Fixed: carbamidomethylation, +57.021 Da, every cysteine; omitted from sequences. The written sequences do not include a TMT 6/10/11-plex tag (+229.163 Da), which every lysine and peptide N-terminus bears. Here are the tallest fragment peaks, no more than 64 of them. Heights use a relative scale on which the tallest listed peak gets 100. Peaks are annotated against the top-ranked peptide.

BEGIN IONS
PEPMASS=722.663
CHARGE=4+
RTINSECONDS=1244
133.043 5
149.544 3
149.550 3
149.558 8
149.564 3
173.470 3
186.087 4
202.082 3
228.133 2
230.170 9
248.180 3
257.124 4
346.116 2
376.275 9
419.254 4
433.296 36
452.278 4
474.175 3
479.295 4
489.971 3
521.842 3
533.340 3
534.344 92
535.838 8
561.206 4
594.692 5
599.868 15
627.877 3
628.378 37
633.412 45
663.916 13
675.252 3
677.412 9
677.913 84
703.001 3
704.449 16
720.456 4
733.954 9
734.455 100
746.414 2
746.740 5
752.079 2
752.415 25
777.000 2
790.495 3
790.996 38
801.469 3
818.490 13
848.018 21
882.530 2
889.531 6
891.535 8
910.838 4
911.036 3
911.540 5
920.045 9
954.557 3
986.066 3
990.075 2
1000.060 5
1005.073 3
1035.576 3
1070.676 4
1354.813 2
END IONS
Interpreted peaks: 376.28 y1 +K | 433.30 y2 +G | 534.34 y3 +T | 633.41 y4 +V | 704.45 y5 +A | 818.49 y6 +N | 889.53 y7 +A | 479.30 b5++ | 1070.68 b6 +I | 535.84 b6++ | 599.87 b7++ +Q | 628.38 b8++ +G | 1354.81 b9 +V | 677.91 b9++ | 734.46 b10++ +I | 791.00 b11++ +I | 848.02 b12++ +N | 891.54 b13++ +S | 920.05 b14++ +G | 1000.06 b15++ +C | 1035.58 b16++ +A | 801.47 y6-NH3 | 882.53 b13-H2O++ | 911.04 b14-H2O++ | 186.09 internal AN | 202.08 internal NS | 228.13 internal IN | 257.12 internal ANA | 346.12 internal CAN | 133.04 imm. C(cam) | 230.17 tag ion | 911.54 b14-H2O++ M+1
Candidate: KANQGIQGVIINSGCANAVTGK, probability 99%
PTMs: only the fixed ones
Elemental formula: C115[13C]12H218N33[15N]3O37S
Monoisotopic mass: 2886.6318 Da
Intensity explained: 80%
Cleavages seen: 17 of 21
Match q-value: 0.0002
From protein: Arginine biosynthesis bifunctional protein ArgJ, mitochondrial (CTHT_0066530, G0SGJ3)
Position in protein: 131-152
Observed mass: 2886.623 Da
Residues whose order the peaks leave open: K1-G5

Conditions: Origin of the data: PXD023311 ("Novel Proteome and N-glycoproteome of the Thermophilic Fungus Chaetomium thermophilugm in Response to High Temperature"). Species of origin: Thermochaetoides thermophila. Enzymatic digestion was performed using trypsin. Data were collected with HCD fragmentation on Q Exactive Plus.